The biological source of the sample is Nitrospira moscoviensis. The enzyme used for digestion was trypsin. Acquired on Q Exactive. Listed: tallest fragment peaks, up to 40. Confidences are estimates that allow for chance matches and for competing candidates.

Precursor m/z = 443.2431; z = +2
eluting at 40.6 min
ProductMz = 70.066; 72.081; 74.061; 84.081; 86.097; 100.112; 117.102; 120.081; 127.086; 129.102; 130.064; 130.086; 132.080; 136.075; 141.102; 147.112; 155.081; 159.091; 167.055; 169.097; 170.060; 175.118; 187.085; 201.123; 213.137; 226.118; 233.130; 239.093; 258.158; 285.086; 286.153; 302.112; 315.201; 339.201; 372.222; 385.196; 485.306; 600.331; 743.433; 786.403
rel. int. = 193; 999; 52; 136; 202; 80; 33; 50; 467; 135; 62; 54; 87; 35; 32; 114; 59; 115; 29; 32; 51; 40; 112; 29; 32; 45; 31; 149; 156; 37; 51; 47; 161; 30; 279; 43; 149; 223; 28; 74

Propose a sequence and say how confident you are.
VWDIGPAK - 0.99

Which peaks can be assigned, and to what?
imm P (70.066); imm V (72.081); imm K-NH3 (84.081); imm L/I (86.097); int GP-CO (127.086); y1-H2O (129.102); y1-NH3 (130.086); int PA-CO (141.102); y1 (147.112); int GP (155.081); imm W (159.091); int PA (169.097); y2-NH3 (201.123); int GPA (226.118); a2 (258.158); b2 (286.153); int WD (302.112); y3 (315.201); int IGPA (339.201); y4 (372.222); y7-NH3^2+ (385.196); y5 (485.306); y6 (600.331); y7 (786.403)

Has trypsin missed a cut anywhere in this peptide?
Missed cleavages: none.

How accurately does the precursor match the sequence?
From the calculated m/z, 443.2451, an error of -4.5 ppm follows.